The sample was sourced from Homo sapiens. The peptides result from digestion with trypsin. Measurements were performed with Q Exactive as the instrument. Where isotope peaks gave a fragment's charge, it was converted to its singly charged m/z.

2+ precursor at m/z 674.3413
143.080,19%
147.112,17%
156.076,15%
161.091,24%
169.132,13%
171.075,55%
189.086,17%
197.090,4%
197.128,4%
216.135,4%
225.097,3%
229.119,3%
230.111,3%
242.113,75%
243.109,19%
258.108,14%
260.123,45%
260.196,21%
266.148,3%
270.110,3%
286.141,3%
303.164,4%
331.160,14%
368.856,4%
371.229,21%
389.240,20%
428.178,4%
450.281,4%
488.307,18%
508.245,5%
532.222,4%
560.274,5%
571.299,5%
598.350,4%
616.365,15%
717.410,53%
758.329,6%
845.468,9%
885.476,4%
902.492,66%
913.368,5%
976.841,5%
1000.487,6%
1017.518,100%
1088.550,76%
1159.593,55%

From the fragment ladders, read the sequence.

Given a precursor m/z of 674.3413 and a charge of 2+, the neutral mass equals 1346.668 Da.

y series | from C-terminus | start H2O + H+ (19.018):
y1 147.112: +128.094 = K
y2 260.196: +113.084 = L/I
y3 389.240: +129.044 = E
y4 488.307: +99.067 = V
y5 616.365: +128.058 = Q
y6 717.410: +101.045 = T
y7 845.468: +128.058 = Q
y8 902.492: +57.024 = G
y9 1017.518: +115.026 = D
y10 1088.550: +71.032 = A
y11 1159.593: +71.043 = A
From the last y ion up to MH+: 188.08 = possibly S + T (order not shown)

b ladder, starting at 1.007 for a proton, read from the N-terminus:
b2 189.086: +188.079 = possibly G + M, or S + T (order not shown)
b3 260.123: +71.037 = A
b4 331.160: +71.037 = A

These steps get as far as {188.079}AADGQTQVELK, leaving the gaps open. L is written for L/I.

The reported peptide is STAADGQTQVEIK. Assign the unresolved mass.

188.079: ST, 188.080 by calculation
Its calculated mass is 1346.668 Da, and the precursor gives 1346.668.

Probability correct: 99%
Peak assignments: 143.080 -> internal-AA, 147.112 -> y1, 161.091 -> a2, 171.075 -> b2-H2O, 189.086 -> b2, 229.119 -> internal-VE, 230.111 -> internal-QT, 242.113 -> b3-H2O, 258.108 -> internal-AAD, 260.123 -> b3, 260.196 -> y2, 303.164 -> a4, 331.160 -> b4, 371.229 -> y3-H2O, 389.240 -> y3, 428.178 -> b5-H2O, 488.307 -> y4, 571.299 -> y11-H2O²⁺, 598.350 -> y5-H2O, 616.365 -> y5, 717.410 -> y6, 845.468 -> y7, 902.492 -> y8, 1000.487 -> y9-NH3, 1017.518 -> y9, 1088.550 -> y10, 1159.593 -> y11